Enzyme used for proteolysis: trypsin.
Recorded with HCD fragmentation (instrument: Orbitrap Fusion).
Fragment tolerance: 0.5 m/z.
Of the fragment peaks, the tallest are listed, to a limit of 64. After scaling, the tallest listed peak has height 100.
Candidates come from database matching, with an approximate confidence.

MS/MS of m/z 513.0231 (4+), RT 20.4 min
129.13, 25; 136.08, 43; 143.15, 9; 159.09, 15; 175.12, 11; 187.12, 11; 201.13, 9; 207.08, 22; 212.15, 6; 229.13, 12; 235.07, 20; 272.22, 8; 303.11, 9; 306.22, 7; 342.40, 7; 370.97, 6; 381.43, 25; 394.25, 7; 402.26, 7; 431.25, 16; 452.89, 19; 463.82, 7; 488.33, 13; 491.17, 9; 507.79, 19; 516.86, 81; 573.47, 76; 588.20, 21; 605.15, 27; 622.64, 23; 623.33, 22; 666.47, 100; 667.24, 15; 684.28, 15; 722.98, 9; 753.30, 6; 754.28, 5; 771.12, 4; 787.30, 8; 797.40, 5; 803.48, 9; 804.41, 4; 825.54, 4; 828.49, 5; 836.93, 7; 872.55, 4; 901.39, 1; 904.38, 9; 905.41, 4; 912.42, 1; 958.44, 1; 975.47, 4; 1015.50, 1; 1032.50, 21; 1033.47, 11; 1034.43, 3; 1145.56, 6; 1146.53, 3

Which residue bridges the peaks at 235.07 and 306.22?
The gap is 71.15, which matches alanine (A), residue mass 71.04.

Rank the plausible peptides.
YAAANNLSVIGATKEDKQR
ID confidence: 99%

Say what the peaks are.
y1+ = 175.12; y2+ = 303.11; y3+ = 431.25; y6+ = 803.48; y6++ = 402.26; y8+ = 975.47; y8++ = 488.33; y9+ = 1032.50; y9++ = 516.86; y12++ = 666.47; y13++ = 722.98; y15++ = 836.93; y16++ = 872.55; b2+ = 235.07; b3+ = 306.22; b5+ = 491.17; b6+ = 605.15; b6-NH3+ = 588.20; b8-H2O+ = 787.30; a2+ = 207.08; b9++ or y7++ = 452.89; y10++ or b12++ = 573.47; y11++ or y18-H2O+++ = 623.33; b9+ or y7+ = 904.38; immonium Y = 136.08; y6+ isotope = 804.41; y9+ isotope = 1033.47